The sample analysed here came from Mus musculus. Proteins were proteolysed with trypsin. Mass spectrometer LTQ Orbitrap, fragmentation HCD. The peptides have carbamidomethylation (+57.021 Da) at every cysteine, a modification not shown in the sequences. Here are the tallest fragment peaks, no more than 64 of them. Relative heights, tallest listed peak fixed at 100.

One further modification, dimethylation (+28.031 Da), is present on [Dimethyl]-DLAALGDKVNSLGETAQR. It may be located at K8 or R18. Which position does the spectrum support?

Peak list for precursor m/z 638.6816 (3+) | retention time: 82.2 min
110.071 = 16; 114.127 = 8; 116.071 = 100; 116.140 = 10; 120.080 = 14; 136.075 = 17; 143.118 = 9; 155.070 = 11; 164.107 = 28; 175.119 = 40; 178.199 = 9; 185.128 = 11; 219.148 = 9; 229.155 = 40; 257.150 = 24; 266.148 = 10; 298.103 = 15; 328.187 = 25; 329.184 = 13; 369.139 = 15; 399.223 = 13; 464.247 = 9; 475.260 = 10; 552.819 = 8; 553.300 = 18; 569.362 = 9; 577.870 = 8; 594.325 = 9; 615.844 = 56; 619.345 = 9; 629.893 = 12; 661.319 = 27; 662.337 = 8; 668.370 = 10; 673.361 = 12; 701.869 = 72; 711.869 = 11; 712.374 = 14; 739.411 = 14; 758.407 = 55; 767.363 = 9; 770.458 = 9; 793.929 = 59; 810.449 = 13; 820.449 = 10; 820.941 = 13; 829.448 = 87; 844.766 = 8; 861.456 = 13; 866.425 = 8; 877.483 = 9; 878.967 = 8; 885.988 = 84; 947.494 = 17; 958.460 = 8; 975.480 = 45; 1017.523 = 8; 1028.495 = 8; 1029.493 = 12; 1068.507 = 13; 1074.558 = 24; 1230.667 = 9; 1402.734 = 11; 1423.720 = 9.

It is on K8, making the peptide [Dimethyl]-DLAALGDK[Dimethyl]VNSLGETAQR. Take y1 at 175.119, y6 at 661.319 and y9 at 975.480: this evidence fits K8 and not R18.

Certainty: 90%
Annotated peaks:
m/z 116.07: a1
m/z 175.12: y1
m/z 185.13: LA internal
m/z 229.16: a2
m/z 257.15: b2
m/z 328.19: b3
m/z 329.18: GDK[Dimethyl] internal
m/z 399.22: b4
m/z 475.26: y4
m/z 553.30: y16+++
m/z 615.84: y11++
m/z 661.32: y6
m/z 673.36: y12++
m/z 701.87: y13++
m/z 711.87: b14-NH3++
m/z 712.37: b14-NH3++ 13C
m/z 758.41: y14++
m/z 793.93: y15++
m/z 820.45: y16-H2O++
m/z 820.94: y16-NH3++
m/z 829.45: y16++
m/z 861.46: y8
m/z 877.48: y17-NH3++
m/z 885.99: y17++
m/z 958.46: y9-NH3
m/z 975.48: y9
m/z 1074.56: y10
m/z 1230.67: y11
m/z 1402.73: y13